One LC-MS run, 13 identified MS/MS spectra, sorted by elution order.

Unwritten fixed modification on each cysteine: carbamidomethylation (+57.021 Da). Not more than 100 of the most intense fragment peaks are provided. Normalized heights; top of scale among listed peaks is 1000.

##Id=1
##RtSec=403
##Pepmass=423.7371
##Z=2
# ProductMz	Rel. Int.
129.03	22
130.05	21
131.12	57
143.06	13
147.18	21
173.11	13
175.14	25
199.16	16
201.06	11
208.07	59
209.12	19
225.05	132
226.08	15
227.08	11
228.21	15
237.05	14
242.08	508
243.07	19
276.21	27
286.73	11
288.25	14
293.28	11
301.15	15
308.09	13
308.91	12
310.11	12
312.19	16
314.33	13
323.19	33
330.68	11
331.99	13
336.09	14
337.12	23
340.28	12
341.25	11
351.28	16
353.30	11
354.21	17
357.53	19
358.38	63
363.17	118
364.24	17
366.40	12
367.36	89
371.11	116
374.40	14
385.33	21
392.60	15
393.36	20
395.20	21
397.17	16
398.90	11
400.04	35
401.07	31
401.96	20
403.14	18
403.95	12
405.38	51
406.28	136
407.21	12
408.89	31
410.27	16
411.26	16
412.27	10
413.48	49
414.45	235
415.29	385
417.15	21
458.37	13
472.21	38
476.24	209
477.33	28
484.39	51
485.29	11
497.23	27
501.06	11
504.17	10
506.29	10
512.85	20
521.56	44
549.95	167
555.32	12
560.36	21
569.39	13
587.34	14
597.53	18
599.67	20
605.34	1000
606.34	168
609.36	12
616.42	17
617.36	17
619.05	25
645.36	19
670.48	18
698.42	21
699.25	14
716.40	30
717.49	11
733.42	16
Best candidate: LQELSTR (high, 99%)
Modified residues: none; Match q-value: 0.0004; Protein's organism: Trypanosoma brucei; Observed mass: 845.460 Da
Ions assigned: 605.34 -> y5, 242.08 -> b2, 414.45 -> precursor-H2O^2, 476.24 -> y4, 606.34 -> y5+i, 225.05 -> b2-NH3, 363.17 -> y3, 371.11 -> b3, 367.36 -> y6^2, 484.39 -> b4, 716.40 -> y6-NH3, 477.33 -> y4+i, 276.21 -> y2, 175.14 -> y1, 364.24 -> y3+i, 485.29 -> b4+i, 717.49 -> y6-NH3+i

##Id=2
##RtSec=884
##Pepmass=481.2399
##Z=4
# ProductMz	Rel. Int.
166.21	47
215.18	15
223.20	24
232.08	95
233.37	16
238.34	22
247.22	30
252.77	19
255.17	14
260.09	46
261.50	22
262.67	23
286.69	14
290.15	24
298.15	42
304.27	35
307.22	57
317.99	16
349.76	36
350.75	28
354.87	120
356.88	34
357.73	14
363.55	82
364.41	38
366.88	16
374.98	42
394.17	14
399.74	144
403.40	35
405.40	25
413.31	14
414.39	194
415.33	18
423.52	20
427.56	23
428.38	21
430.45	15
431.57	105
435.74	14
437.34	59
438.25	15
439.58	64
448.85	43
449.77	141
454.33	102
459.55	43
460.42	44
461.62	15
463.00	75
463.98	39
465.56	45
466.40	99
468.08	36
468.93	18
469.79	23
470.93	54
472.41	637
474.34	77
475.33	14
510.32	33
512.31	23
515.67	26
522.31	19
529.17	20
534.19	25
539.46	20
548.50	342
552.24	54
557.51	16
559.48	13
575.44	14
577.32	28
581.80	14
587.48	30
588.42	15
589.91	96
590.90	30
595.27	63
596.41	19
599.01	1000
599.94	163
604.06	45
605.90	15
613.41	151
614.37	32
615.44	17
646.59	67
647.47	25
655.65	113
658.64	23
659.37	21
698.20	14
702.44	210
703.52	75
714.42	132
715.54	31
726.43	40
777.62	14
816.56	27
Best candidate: HLTCTLTGSPEHLYHR (fairly high, 95%)
Modified residues: only the fixed ones; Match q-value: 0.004; Protein's organism: Trypanosoma brucei; Observed mass: 1920.930 Da
Ions assigned: 599.01 -> y10^2, 548.50 -> y9^2, 414.39 -> b7^2, 613.41 -> b5, 399.74 -> y10^3, 655.65 -> y11^2, 363.55 -> b6^2 or y5^2, 726.43 -> b6, 614.37 -> b5+i, 223.20 -> a2, 512.31 -> b4

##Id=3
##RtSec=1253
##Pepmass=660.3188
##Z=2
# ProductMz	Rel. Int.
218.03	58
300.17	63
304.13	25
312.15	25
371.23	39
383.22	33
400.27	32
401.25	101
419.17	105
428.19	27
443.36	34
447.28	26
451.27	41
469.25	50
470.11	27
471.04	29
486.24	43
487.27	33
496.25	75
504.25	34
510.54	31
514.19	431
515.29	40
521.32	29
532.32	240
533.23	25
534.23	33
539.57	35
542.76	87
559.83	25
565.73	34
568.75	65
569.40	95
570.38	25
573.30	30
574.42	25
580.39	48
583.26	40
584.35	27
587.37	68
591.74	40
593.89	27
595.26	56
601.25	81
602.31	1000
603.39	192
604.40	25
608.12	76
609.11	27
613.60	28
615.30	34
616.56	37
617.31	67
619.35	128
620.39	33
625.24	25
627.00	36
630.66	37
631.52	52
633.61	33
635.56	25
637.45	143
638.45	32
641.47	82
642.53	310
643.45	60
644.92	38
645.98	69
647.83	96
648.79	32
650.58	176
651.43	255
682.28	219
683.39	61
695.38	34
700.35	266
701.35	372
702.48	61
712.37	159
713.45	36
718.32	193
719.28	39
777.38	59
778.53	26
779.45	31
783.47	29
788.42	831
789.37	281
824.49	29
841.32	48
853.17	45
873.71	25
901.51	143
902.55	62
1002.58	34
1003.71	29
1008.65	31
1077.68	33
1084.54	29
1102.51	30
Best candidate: DSDTLSVPTGEAK (high, 99%)
Modified residues: none; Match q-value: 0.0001; Protein's organism: Trypanosoma brucei; Observed mass: 1318.623 Da
Ions assigned: 602.31 -> y6, 788.42 -> y8, 514.19 -> b5-H2O, 701.35 -> y7, 789.37 -> y8+i, 700.35 -> b7-H2O, 651.43 -> precursor-H2O^2, 532.32 -> b5, 718.32 -> b7, 603.39 -> y6+i, 901.51 -> y9, 619.35 -> b6, 419.17 -> b4, 401.25 -> b4-H2O, 601.25 -> b6-H2O, 300.17 -> b3-H2O, 902.55 -> y9+i, 702.48 -> y7+i, 515.29 -> b5-H2O+i, 719.28 -> b7+i, 504.25 -> a5, 1002.58 -> y10, 620.39 -> b6+i, 1102.51 -> b11, 1084.54 -> b11-H2O, 533.23 -> b5+i

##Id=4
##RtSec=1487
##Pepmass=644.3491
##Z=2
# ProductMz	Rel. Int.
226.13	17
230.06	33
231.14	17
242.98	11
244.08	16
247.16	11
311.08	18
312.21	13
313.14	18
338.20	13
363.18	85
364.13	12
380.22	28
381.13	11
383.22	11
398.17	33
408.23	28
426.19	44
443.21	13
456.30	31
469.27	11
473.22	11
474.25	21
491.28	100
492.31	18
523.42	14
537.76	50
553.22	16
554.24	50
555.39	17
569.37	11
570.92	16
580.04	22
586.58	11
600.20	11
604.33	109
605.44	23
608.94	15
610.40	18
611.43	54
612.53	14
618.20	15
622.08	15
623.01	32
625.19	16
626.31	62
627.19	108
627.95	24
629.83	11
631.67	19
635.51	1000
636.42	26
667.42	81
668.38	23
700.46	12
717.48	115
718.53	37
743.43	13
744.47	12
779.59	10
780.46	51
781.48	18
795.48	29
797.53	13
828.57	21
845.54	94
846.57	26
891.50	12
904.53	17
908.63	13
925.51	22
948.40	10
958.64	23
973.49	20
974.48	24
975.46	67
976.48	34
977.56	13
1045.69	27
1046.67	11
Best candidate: QNSLQLLQSEK (high, 99%)
Modified residues: none; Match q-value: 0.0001; Protein's organism: Trypanosoma brucei; Observed mass: 1286.684 Da
Ions assigned: 635.51 -> precursor-H2O^2, 717.48 -> y6, 604.33 -> y5, 491.28 -> y4, 845.54 -> y7, 363.18 -> y3, 667.42 -> b6-NH3, 780.46 -> b7-NH3, 554.24 -> b5-NH3, 426.19 -> b4-NH3, 718.53 -> y6+i, 1045.69 -> y9, 846.57 -> y7+i, 958.64 -> y8, 605.44 -> y5+i, 668.38 -> b6-NH3+i, 925.51 -> b8, 474.25 -> y4-NH3, 828.57 -> y7-NH3, 492.31 -> y4+i, 781.48 -> b7-NH3+i, 555.39 -> b5-NH3+i, 364.13 -> y3+i, 1046.67 -> y9+i

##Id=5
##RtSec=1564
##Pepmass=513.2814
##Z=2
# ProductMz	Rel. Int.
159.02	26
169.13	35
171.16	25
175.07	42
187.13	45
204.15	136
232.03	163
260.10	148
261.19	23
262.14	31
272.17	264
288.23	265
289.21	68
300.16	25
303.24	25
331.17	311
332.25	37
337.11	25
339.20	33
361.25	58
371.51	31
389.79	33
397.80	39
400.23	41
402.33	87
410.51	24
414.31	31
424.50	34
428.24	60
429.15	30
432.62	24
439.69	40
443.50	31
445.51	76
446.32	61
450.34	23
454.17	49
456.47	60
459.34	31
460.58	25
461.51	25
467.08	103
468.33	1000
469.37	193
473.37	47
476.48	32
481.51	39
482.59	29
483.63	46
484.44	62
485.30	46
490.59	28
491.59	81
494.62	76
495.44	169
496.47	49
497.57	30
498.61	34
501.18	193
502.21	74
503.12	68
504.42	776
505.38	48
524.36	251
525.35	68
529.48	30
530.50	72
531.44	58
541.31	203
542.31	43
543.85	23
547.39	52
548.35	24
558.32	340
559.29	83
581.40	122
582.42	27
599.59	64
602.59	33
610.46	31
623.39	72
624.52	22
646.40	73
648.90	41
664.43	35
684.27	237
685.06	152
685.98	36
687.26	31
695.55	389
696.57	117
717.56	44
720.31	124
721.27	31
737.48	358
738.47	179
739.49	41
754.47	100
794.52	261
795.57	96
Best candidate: CAVNLPVPR (high, 99%)
Modified residues: only the fixed ones; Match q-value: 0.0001; Protein's organism: Trypanosoma brucei; Observed mass: 1024.548 Da
Ions assigned: 468.33 -> y4, 504.42 -> precursor-H2O^2, 695.55 -> y6, 558.32 -> b5, 331.17 -> b3, 272.17 -> y2, 794.52 -> y7, 541.31 -> b5-NH3, 469.37 -> y4+i, 232.03 -> b2, 204.15 -> a2, 581.40 -> y5, 696.57 -> y6+i, 754.47 -> b7, 795.57 -> y7+i, 559.29 -> b5+i, 542.31 -> b5-NH3+i, 175.07 -> y1, 582.42 -> y5+i, 303.24 -> a3

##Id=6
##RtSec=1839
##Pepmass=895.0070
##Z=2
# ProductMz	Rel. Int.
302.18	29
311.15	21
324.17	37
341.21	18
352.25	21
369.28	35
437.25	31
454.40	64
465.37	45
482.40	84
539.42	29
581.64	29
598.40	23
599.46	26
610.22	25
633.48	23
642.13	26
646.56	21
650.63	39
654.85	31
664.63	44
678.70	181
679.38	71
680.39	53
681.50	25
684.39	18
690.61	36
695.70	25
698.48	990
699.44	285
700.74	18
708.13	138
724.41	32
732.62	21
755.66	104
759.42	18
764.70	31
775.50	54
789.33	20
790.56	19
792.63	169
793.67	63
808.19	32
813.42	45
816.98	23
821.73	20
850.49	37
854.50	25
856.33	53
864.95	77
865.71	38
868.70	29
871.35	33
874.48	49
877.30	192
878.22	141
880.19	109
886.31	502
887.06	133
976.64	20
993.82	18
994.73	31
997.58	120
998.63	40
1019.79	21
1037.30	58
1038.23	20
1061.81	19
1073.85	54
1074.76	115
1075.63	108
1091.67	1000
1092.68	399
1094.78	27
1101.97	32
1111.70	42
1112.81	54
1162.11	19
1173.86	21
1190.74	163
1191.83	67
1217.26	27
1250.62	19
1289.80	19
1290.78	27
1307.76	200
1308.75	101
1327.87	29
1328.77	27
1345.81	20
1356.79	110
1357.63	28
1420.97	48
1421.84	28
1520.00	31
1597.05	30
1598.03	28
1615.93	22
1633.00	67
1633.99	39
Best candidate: RLVLPVNPSDVHSISR (high, 99%)
Modified residues: none; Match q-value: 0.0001; Protein's organism: Trypanosoma brucei; Observed mass: 1787.999 Da
Ions assigned: 1091.67 -> b10, 698.48 -> y6, 886.31 -> precursor-H2O^2, 1092.68 -> b10+i, 699.44 -> y6+i, 1307.76 -> y12, 678.70 -> b6, 792.63 -> b7, 1190.74 -> b11, 708.13 -> b13^2, 997.58 -> y9, 1074.76 -> b10-NH3, 755.66 -> b14-H2O^2, 1308.75 -> y12+i, 482.40 -> b4, 1191.83 -> b11+i, 1633.00 -> y15, 454.40 -> a4, 793.67 -> b7+i, 775.50 -> b7-NH3, 1420.97 -> y13, 465.37 -> b4-NH3, 813.42 -> y7, 1111.70 -> y10, 998.63 -> y9+i, 650.63 -> a6, 1633.99 -> y15+i, 369.28 -> b3, 1520.00 -> y14, 1597.05 -> b15-H2O, 1327.87 -> b12, 1421.84 -> y13+i, 1290.78 -> y12-NH3, 1328.77 -> b12+i, 599.46 -> y5, 1615.93 -> y15-NH3, 352.25 -> b3-NH3, 976.64 -> b9, 1289.80 -> y12-H2O

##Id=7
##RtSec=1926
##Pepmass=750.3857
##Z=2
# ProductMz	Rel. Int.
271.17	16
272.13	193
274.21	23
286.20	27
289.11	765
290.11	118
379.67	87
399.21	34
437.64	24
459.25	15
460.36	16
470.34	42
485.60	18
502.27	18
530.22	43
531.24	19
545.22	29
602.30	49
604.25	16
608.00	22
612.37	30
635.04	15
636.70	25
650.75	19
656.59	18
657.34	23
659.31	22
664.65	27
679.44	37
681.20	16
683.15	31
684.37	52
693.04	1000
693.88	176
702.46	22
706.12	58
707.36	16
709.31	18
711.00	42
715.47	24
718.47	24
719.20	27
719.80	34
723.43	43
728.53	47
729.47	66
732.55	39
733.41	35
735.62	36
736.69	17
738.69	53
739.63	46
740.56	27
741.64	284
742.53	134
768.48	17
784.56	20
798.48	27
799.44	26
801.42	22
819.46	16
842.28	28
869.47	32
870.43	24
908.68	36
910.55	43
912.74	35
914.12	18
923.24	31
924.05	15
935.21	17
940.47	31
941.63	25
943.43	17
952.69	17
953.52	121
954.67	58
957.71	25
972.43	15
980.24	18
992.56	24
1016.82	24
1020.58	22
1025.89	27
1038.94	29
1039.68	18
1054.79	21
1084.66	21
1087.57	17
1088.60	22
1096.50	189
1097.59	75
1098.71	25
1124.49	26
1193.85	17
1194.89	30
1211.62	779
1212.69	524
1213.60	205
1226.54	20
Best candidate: DGLLMPDRVVDNR (high, 99%)
Modified residues: none; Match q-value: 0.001; Protein's organism: Trypanosoma brucei; Observed mass: 1498.757 Da
Ions assigned: 693.04 -> y12^2, 1211.62 -> b11, 289.11 -> y2, 1212.69 -> b11+i, 741.64 -> precursor-H2O^2, 272.13 -> y2-NH3, 1096.50 -> b10, 953.52 -> y8-NH3, 379.67 -> y6^2, 1097.59 -> b10+i, 954.67 -> y8-NH3+i, 602.30 -> y5, 530.22 -> b5, 399.21 -> b4, 286.20 -> b3, 531.24 -> b5+i

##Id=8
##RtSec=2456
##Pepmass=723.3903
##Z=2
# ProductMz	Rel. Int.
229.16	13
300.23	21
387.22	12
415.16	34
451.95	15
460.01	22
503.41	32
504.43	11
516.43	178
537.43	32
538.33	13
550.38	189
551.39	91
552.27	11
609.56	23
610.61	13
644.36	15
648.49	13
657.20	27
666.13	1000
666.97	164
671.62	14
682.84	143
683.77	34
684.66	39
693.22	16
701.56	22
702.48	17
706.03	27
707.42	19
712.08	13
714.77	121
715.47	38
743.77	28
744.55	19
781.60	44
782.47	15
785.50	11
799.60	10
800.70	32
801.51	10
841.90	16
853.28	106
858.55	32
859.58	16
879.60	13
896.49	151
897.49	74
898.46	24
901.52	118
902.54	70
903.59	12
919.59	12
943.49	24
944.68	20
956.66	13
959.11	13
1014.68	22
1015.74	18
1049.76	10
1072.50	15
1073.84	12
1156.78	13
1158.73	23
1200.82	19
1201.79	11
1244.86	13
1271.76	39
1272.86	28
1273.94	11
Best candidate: DLGEIPRDYVLR (high, 99%)
Modified residues: none; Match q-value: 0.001; Protein's organism: Trypanosoma brucei; Observed mass: 1444.766 Da
Ions assigned: 666.13 -> y11^2, 550.38 -> y4, 516.43 -> y8^2, 896.49 -> b8, 714.77 -> precursor-H2O^2, 901.52 -> y7-NH3, 551.39 -> y4+i, 897.49 -> b8+i, 902.54 -> y7-NH3+i, 781.60 -> b7, 1271.76 -> b11, 415.16 -> b4, 1272.86 -> b11+i, 609.56 -> y10^2, 1158.73 -> b10, 1014.68 -> y8-NH3, 460.01 -> y7^2, 1015.74 -> y8-NH3+i, 782.47 -> b7+i

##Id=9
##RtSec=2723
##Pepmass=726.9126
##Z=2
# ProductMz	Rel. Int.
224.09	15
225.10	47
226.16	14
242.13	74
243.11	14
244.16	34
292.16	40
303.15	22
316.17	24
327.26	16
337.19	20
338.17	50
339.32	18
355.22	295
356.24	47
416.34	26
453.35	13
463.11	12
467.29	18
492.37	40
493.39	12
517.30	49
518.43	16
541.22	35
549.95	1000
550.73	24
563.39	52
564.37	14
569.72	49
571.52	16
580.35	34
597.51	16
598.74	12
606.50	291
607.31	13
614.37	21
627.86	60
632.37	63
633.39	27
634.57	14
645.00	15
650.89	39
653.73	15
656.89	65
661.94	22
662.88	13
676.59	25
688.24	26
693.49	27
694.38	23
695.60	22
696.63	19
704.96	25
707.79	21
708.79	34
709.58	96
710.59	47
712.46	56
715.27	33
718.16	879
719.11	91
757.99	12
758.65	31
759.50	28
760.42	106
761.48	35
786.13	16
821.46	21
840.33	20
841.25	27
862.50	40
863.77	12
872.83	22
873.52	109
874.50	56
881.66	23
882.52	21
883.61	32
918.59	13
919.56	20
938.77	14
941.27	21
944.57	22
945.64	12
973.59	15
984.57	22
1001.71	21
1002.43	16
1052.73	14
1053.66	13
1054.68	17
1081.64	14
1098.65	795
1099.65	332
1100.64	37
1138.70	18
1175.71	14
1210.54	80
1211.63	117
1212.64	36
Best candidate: QLLPGALQDTLQR (high, 99%)
Modified residues: none; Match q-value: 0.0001; Protein's organism: Trypanosoma brucei; Observed mass: 1451.811 Da
Ions assigned: 549.95 -> y10^2, 718.16 -> precursor-H2O^2, 1098.65 -> y10, 1099.65 -> y10+i, 355.22 -> b3, 606.50 -> y11^2, 1211.63 -> y11, 873.52 -> y7, 760.42 -> y6, 242.13 -> b2, 632.37 -> y5, 874.50 -> y7+i, 563.39 -> b6-NH3, 338.17 -> b3-NH3, 517.30 -> y4, 225.10 -> b2-NH3, 356.24 -> b3+i, 1212.64 -> y11+i, 761.48 -> y6+i, 580.35 -> b6, 633.39 -> y5+i, 693.49 -> b7, 416.34 -> y3, 984.57 -> y9-NH3, 303.15 -> y2, 944.57 -> y8, 821.46 -> b8, 614.37 -> y5-H2O, 919.56 -> b9-NH3, 518.43 -> y4+i, 564.37 -> b6-NH3+i, 945.64 -> y8+i

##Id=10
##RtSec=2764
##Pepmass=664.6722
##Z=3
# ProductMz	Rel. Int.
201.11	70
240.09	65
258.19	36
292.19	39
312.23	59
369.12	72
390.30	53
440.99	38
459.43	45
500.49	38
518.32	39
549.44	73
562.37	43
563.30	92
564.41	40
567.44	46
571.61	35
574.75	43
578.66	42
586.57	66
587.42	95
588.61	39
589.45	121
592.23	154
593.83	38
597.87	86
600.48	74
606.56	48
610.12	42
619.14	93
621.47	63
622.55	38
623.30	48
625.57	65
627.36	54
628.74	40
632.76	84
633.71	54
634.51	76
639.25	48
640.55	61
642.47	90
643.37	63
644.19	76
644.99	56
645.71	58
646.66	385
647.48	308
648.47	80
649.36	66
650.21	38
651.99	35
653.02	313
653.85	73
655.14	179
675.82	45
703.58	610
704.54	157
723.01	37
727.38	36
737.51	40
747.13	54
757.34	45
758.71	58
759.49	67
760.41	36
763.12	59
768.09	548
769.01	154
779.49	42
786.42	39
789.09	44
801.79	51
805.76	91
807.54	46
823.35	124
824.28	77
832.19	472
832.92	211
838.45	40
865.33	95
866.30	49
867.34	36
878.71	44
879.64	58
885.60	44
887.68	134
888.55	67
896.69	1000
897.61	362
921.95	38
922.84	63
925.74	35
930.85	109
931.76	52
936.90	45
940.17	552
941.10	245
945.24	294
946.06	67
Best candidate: LSEQEIDFLQQVGDSRK (high, 99%)
Modified residues: none; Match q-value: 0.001; Protein's organism: Trypanosoma brucei; Observed mass: 1990.995 Da
Ions assigned: 896.69 -> y15^2, 703.58 -> y12^2, 940.17 -> y16^2, 768.09 -> y13^2, 832.19 -> y14^2, 646.66 -> y11^2, 887.68 -> y15-H2O^2, 589.45 -> y10^2, 587.42 -> b5, 201.11 -> b2, 390.30 -> y3, 562.37 -> y5, 588.61 -> b5+i

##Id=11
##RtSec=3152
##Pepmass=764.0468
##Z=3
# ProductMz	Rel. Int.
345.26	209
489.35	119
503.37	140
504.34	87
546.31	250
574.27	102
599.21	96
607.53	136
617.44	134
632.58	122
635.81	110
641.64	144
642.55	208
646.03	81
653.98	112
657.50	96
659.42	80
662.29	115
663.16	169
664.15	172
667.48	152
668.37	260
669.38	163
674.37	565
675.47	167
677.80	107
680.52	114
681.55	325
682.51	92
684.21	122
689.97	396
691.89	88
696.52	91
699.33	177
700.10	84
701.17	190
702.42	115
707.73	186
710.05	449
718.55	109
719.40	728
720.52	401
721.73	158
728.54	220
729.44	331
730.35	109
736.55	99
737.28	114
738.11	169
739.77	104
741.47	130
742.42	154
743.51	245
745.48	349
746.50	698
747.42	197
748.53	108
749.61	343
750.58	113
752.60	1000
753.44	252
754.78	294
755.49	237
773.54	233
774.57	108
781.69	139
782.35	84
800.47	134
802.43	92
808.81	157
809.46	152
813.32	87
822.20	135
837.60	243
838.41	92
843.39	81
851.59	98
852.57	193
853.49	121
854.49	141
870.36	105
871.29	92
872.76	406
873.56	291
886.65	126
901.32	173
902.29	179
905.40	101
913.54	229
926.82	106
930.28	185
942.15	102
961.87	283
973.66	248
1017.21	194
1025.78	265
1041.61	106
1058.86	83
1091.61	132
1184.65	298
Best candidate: AYPVIDHTFDCVVVGAGGSGLR (high, 99%)
Modified residues: only the fixed ones; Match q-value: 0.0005; Protein's organism: Trypanosoma brucei; Observed mass: 2289.119 Da
Ions assigned: 674.37 -> y8, 710.05 -> b12^2, 872.76 -> y10 or b16^2, 546.31 -> y6, 973.66 -> b19^2, 837.60 -> b15^2, 773.54 -> y9, 345.26 -> y3, 675.47 -> y8+i, 617.44 -> y7, 489.35 -> y5, 774.57 -> y9+i, 1058.86 -> b21^2, 659.42 -> b6

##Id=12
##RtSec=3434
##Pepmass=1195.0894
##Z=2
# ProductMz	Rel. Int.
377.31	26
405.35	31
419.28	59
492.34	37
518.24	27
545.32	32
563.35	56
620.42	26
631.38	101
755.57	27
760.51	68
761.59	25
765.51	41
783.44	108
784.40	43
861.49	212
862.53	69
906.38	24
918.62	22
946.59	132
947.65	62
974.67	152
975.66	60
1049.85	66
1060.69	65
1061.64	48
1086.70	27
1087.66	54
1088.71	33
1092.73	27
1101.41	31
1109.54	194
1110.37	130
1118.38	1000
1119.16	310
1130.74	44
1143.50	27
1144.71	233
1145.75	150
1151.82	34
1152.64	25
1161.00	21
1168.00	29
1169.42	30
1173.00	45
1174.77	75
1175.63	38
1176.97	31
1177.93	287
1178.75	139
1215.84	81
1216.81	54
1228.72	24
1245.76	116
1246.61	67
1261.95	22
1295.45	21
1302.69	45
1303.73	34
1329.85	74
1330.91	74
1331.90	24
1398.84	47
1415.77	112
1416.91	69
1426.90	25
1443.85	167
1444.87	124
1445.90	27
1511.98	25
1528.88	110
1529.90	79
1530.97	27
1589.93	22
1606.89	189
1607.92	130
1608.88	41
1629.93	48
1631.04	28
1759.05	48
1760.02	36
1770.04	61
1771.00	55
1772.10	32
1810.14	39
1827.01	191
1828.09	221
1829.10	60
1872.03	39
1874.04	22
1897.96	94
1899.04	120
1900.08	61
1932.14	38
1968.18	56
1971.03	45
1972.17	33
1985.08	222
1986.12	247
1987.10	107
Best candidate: GPHISAGYYNNAGLLTELVDER (high, 99%)
Modified residues: none; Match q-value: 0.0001; Protein's organism: Trypanosoma brucei; Observed mass: 2388.164 Da
Ions assigned: 1118.38 -> y20^2, 1986.12 -> y18+i, 1144.71 -> y10, 1985.08 -> y18, 1828.09 -> y16+i, 861.49 -> y7, 1827.01 -> y16, 1606.89 -> y14, 1443.85 -> y13, 974.67 -> y8, 1145.75 -> y10+i, 946.59 -> b9, 1607.92 -> y14+i, 1444.87 -> y13+i, 1899.04 -> y17+i, 1245.76 -> b12, 1415.77 -> b14, 1528.88 -> b15, 783.44 -> b8, 631.38 -> y5, 1897.96 -> y17, 1215.84 -> y11, 1529.90 -> b15+i, 1174.77 -> b11, 1329.85 -> y12, 1330.91 -> y12+i, 1416.91 -> b14+i, 862.53 -> y7+i, 760.51 -> y6, 1246.61 -> b12+i, 1060.69 -> b10, 947.65 -> b9+i, 1770.04 -> y15, 975.66 -> y8+i, 419.28 -> y3, 563.35 -> b6, 1771.00 -> y15+i, 1216.81 -> y11+i, 1087.66 -> y9, 1629.93 -> b16, 1759.05 -> b17, 1061.64 -> b10+i, 1398.84 -> b14-NH3, 1302.69 -> b13, 1971.03 -> b19, 784.40 -> b8+i, 765.51 -> b8-H2O, 1872.03 -> b18, 1175.63 -> b11+i, 492.34 -> b5, 1760.02 -> b17+i, 1303.73 -> b13+i, 1088.71 -> y9+i, 1972.17 -> b19+i, 545.32 -> b6-H2O, 405.35 -> b4, 1631.04 -> b16+i, 755.57 -> a8, 518.24 -> y4, 377.31 -> a4, 620.42 -> b7, 761.59 -> y6+i, 1426.90 -> y13-NH3, 1228.72 -> b12-NH3, 918.62 -> a9, 1589.93 -> y14-NH3

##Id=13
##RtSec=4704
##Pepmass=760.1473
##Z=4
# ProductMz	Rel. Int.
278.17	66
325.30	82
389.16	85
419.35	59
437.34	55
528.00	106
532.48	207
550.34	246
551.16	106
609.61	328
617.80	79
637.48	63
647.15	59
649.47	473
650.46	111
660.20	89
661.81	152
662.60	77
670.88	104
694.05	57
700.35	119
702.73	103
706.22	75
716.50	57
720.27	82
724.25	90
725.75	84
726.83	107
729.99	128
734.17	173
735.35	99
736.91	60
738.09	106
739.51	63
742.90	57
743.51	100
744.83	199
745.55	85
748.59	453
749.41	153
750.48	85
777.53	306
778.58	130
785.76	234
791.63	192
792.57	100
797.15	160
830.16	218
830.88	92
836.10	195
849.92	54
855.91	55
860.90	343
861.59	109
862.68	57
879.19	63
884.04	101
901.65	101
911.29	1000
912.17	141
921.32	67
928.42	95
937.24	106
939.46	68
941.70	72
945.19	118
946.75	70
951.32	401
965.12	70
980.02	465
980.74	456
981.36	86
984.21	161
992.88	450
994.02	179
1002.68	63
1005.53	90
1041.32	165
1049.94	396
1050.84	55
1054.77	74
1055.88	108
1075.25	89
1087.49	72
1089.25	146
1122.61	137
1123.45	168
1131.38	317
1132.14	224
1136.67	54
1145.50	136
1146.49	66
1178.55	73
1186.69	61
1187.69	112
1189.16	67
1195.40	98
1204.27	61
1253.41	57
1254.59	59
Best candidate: HLADIVQYNYTNVVDYVDREVLLTGK (high, 99%)
Modified residues: none; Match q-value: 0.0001; Protein's organism: Trypanosoma brucei; Observed mass: 3036.560 Da
Ions assigned: 911.29 -> y16^2, 649.47 -> b6, 992.88 -> y17^2, 1049.94 -> y18^2, 860.90 -> y15^2, 609.61 -> b10^2, 1131.38 -> y19^2, 777.53 -> b7, 550.34 -> b5, 778.58 -> b7+i, 700.35 -> y18^3, 650.46 -> b6+i, 551.16 -> b5+i, 528.00 -> b9^2, 1195.40 -> y20^2, 660.20 -> b11^2, 325.30 -> b6^2, 1054.77 -> b9, 419.35 -> b4-H2O, 647.15 -> y11^2, 437.34 -> b4

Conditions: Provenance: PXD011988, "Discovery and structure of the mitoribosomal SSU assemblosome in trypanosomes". This sample is of Trypanosoma brucei brucei TREU927 origin. Experimental condition: strain: TREU927; material: affinity-purified mitoribosomal small subunit assembly intermediate. Enzyme used for proteolysis: trypsin. These spectra were measured on LTQ Orbitrap Elite. Fragment masses are of low resolution, good to about 0.5 m/z.